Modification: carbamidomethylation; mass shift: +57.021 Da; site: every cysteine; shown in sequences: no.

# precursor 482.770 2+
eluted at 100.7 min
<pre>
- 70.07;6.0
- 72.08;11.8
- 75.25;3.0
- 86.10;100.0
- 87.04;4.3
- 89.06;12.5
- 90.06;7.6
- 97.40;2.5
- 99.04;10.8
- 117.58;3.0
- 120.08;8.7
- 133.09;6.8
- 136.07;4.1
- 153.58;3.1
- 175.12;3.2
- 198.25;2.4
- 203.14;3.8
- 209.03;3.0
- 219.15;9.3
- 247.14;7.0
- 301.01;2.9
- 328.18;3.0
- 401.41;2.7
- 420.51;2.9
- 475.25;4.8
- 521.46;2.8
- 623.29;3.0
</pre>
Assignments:
- imm(V), 72.08
- imm(L/I), 86.10
- y1, 90.06
- imm(F), 120.08
- y2, 203.14
- a2, 219.15
- b2, 247.14
- internal VID, 328.18
- b4, 475.25
Likeliest peptide: FVIDLSSLA
Probability: 95%
Next best: n/a
Formula: C45H73N9O14
Monoisotopic mass: 963.5277 Da
Share of listed intensity explained: 66%
Protein: Alcohol dehydrogenase, NADP-dependent (adhC, A0A0K2GIJ3)
Location: 339-347
Protein's organism: Nitrospira moscoviensis
Measured neutral mass: 963.525 Da

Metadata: The sample was obtained from Nitrospira moscoviensis. Recorded for this sample: run type: fraction series; strain: M-1; genome: NZ_CP011801.1; material: cells; medium: NOB mineral salts medium with nitrite; setting: membrane bioreactor, steady state; extract: soluble protein fraction, high pH reversed-phase fractionated; fraction: high pH fraction 7. The peptides come from proteins digested with trypsin. The mass spectrometer was Q Exactive.